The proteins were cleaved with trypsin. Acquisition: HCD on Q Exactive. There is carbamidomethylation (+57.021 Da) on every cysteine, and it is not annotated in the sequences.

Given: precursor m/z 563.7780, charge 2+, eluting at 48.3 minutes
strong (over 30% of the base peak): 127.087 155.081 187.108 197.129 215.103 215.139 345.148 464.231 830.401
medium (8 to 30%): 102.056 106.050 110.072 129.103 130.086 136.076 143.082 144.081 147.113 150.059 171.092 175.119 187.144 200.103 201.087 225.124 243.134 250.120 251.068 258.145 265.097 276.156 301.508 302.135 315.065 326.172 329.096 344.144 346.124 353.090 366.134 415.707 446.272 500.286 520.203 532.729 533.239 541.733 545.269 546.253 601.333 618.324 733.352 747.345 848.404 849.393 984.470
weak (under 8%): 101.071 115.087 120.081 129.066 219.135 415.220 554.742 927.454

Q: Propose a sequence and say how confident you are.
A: AAGPPDGDASLR
ID confidence: 0.99

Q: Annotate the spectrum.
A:
ion	m/z
y1 +R	175.119
y4 +ASL	446.272
y6 +GD	618.324
y7 +D	733.352
y8 +P	830.401
y8^2+	415.707
y9 +P	927.454
y9^2+	464.231
y10 +G	984.470
b2 +AA	143.082
b3 +G	200.103
a2	115.087

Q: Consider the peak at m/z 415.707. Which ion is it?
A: Ion y8^2+ is the peak at m/z 415.707: the last 8 residues (PDGDASLR), charge 2+.

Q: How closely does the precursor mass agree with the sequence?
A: Against the calculated m/z of 563.7780, the error is 0.0 ppm.